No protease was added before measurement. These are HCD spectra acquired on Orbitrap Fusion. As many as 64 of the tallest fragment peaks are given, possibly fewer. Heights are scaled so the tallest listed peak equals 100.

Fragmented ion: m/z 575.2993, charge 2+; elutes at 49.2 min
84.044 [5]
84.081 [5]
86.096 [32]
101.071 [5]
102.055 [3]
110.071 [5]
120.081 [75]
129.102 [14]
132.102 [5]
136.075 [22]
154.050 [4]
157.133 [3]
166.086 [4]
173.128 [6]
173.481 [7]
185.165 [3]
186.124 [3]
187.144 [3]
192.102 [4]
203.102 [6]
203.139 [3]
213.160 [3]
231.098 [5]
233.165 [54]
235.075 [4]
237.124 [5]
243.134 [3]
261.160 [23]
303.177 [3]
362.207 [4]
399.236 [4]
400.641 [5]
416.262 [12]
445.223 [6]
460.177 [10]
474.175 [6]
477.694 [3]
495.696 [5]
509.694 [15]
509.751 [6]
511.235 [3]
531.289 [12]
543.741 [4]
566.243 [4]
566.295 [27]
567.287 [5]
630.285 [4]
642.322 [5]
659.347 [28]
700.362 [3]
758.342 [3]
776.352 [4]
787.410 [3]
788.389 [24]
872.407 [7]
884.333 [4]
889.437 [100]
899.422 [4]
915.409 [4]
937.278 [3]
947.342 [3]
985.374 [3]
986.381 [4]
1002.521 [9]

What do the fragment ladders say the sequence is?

The precursor at m/z 575.2993 with charge 2+ has a neutral mass of 1148.584 Da.

y series, C-terminal residue first, counted from water plus a proton (19.018):
y1 132.102: +113.084 = L/I
y3 416.262: +284.160 = perhaps Q + R (order unknown)
y4 531.289: +115.027 = D
y5 659.347: +128.058 = Q
y6 788.389: +129.042 = E
y7 889.437: +101.048 = T
y8 1002.521: +113.084 = L/I
Step from the last y ion to MH+: 147.07 = F

b ions, from the N-terminus, starting at a proton (1.007):
b2 261.160: +260.153 = perhaps F + L/I (order unknown)
b3 362.207: +101.047 = T

So far the sequence reads FLTEQD<gap 284.160>L, with masses in place of the unread parts. Leu and Ile weigh the same, so both are written L.

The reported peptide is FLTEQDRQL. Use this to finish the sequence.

284.160 Da is RQ, whose residues add up to 284.160.
Total: 1148.583 Da calculated, 1148.584 Da from the precursor.

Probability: 99%
Annotation:
84.04 → E-H2O immonium
86.10 → L/I immonium
101.07 → Q immonium
102.06 → E immonium
120.08 → F immonium
132.10 → y1+
203.10 → internal-TE-CO
231.10 → internal-TE
233.17 → a2+
243.13 → y2-NH3+
261.16 → b2+
362.21 → b3+
399.24 → y3-NH3+
416.26 → y3+
445.22 → y7++
509.75 → b8++
531.29 → y4+
566.30 → precursor-H2O++
642.32 → y5-NH3+
659.35 → y5+
788.39 → y6+
872.41 → y7-NH3+
889.44 → y7+
1002.52 → y8+